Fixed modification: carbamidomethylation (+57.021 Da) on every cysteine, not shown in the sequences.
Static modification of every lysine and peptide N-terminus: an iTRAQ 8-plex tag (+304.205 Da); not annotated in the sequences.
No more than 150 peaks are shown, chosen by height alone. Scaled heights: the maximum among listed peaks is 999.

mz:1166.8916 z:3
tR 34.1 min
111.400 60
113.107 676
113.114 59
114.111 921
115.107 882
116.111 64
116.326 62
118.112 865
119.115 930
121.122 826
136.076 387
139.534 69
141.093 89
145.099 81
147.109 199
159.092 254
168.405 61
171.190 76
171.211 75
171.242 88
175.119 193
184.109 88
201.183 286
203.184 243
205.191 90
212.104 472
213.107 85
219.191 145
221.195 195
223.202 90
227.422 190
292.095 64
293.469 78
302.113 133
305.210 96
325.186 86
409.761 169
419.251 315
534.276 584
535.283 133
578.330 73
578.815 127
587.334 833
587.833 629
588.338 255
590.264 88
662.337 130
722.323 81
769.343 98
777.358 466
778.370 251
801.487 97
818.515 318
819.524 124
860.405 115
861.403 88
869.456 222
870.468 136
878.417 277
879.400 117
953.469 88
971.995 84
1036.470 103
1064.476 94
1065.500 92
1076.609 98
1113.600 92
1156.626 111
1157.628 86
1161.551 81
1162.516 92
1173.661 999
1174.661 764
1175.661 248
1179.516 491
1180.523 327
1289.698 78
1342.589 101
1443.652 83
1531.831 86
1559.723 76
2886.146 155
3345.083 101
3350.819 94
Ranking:
#1 NDQDTWDYTNPNLSGQGDPGSNPNKR	almost certain, 99%
Modifications: only the fixed ones
Calculated monoisotopic mass: 3497.6657 Da
Mass error: -3.6 ppm
Intensity explained: 78%
Observed mass: 3497.653 Da
Peak identities:
  175.119 y_1
  818.515 y_4
  409.761 y_4(2+)
  1076.609 y_7
  1173.661 y_8
  587.334 y_8(2+)
  419.251 b_1
  534.276 b_2
  662.337 b_3
  777.358 b_4
  878.417 b_5
  1064.476 b_6
  1179.516 b_7
  1342.589 b_8
  1443.652 b_9
  801.487 y_4-NH3
  1156.626 y_8-NH3
  578.330 y_8-H2O(2+)
  578.815 y_8-NH3(2+)
  860.405 b_5-H2O
  1162.516 b_7-NH3
  184.109 internal NP-CO
  212.104 internal NP
  302.113 internal WD
  325.186 internal PNL
  136.076 imm. Y
  159.092 imm. W
  305.210 cleaved tag
  113.107 reporter ion
  113.114 reporter ion
  114.111 reporter ion
  115.107 reporter ion
  116.111 reporter ion
  118.112 reporter ion
  119.115 reporter ion
  121.122 reporter ion
  213.107 internal NP isotope
  535.283 b_2 isotope
  587.833 y_8(2+) isotope
  588.338 y_8(2+) 2nd isotope
  819.524 y_4 isotope
  861.403 b_5-H2O isotope
  1157.628 y_8-NH3 isotope
  1174.661 y_8 isotope
  1175.661 y_8 2nd isotope
  1180.523 b_7 isotope

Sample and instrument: Sample organism: Capra hircus. Sample details: strain: Anhui white goat; material: ovary; itraq mix: prepubertal and pubertal ovaries. Digestion enzyme: trypsin. Instrument of acquisition: Q Exactive HF.